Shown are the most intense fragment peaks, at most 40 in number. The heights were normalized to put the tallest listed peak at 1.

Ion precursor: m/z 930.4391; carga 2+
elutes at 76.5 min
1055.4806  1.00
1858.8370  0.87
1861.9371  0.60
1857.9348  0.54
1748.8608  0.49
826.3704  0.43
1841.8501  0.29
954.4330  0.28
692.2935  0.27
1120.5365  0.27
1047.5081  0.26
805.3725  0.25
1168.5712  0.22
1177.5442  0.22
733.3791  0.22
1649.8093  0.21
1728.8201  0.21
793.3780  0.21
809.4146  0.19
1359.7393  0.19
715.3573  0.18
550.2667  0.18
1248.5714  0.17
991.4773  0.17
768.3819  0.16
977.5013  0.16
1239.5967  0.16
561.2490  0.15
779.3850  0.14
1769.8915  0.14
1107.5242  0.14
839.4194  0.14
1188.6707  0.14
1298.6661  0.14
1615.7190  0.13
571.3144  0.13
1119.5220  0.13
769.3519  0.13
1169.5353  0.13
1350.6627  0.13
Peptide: MLSSSDAITQEFM[Oxidation]DLR
Match confidence: 99%
Next best: none close
Mass error: +10.5 ppm
Backbone bonds with an ion: 8 of 15
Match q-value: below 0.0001
Taxon: Homo sapiens
Annotation: 550.27 -> y4, 692.29 -> b7, 805.37 -> b8, 826.37 -> y6, 954.43 -> y7, 991.48 -> y8-64, 1055.48 -> y8, 1168.57 -> y9, 1239.60 -> y10, 1615.72 -> y14, 1728.82 -> y15

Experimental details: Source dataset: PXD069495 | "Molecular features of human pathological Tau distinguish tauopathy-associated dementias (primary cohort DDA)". The sample was prepared from Homo sapiens. Conditions of this sample: material: cerebral cortex; clinical group: chronic traumatic encephalopathy; extract: sarkosyl-insoluble fraction. Proteolysis was carried out with trypsin. Data were collected on timsTOF Pro.